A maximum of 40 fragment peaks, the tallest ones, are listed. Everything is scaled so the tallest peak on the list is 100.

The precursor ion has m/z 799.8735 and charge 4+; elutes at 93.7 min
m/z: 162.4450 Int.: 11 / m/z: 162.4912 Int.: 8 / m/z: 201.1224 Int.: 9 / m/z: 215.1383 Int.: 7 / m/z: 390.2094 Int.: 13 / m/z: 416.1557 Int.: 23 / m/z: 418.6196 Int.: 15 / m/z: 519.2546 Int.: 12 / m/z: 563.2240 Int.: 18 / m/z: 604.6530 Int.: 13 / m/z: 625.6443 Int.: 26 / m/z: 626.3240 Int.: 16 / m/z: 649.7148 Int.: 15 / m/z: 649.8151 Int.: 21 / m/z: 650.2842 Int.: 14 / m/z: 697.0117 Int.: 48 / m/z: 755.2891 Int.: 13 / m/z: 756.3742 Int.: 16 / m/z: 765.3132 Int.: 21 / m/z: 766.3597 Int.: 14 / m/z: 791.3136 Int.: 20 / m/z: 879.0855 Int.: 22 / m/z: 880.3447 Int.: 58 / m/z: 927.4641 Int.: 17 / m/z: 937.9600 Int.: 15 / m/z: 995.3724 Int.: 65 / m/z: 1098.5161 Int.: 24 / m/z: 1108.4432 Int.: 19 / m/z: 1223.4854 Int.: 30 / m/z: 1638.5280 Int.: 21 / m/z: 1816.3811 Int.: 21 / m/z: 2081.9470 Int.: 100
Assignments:
y3+ +SQR: 390.2094
y4+ +E: 519.2546
y5+ +M: 650.2842
y6+ +D: 765.3132
y7+ +D: 880.3447
y8+ +D: 995.3724
y9+ +L: 1108.4432
y10+ +D: 1223.4854
y18++: 1098.5161
b3+ +YDH: 416.1557
b4+ +F: 563.2240
b8+: 791.3136
b17++: 937.9600
b17+++: 625.6443
b19+++ +VD: 697.0117
Proposed peptide: YDHFGGGGPILQLRPHEVDLDDDMESQR, probability 0.90
Modified residues: none
Theoretical neutral mass: 3195.4680 Da
Precursor mass error: -1.0 ppm
Bonds covered: 13 of 27
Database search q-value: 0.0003
Source protein: Nectin cell adhesion molecule 3 (LOC113116417, A0A6P6R5P7)
Observed mass: 3195.465 Da
Residues whose order the peaks leave open: Y1-H3, P9-I10, L11-E17, S26-R28

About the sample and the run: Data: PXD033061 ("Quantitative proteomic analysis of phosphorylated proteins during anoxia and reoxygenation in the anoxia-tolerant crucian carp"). The biological material was derived from Carassius carassius. The proteins had been digested by trypsin. Mass spectrometer used: Q Exactive.